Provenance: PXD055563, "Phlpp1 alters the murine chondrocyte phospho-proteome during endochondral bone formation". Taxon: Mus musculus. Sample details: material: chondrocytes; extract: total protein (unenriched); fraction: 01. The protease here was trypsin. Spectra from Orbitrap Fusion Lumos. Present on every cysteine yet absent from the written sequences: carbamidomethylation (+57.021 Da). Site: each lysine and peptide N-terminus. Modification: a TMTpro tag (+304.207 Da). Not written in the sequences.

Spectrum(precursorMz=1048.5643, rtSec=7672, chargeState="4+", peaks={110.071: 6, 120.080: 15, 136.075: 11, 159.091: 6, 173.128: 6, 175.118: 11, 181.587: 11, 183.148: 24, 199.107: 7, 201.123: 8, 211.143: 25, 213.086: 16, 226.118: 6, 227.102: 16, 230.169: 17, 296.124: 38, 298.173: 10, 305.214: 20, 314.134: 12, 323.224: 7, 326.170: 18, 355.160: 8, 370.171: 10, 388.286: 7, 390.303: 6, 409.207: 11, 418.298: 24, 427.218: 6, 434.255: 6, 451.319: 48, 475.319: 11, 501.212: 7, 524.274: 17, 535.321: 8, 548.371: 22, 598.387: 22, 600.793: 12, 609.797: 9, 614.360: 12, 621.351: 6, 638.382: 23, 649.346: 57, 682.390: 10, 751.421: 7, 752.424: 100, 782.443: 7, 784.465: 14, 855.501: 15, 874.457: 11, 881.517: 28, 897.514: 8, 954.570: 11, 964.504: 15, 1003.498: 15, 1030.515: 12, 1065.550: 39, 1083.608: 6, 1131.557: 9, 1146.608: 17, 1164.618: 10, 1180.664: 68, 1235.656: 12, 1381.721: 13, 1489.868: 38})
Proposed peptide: ESQPQEQSISDILTTSQPLDTVPLVPEVAGLPAALSR (highly likely, 90%)
Elemental formula: C177[13C]7H305N45[15N]2O63; Monoisotopic mass: 4190.2283 Da; Error: -0.0 ppm; Share of listed intensity explained: 31%; Bond coverage: 13 of 36; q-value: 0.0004; Source protein: Next to BRCA1 gene 1 protein (Nbr1, P97432)
Assigned peaks:
175.118,y1
298.173,int(TVP)
305.214,cleaved tag
326.170,int(PLD)
355.160,int(PQE)
427.218,int(PLDT)
434.255,b1
614.360,y6
621.351,a3
649.346,b3
784.465,y8
855.501,y9
874.457,b5
954.570,y10
1003.498,b6
1083.608,y11
1131.557,b7
1180.664,y12
1489.868,y15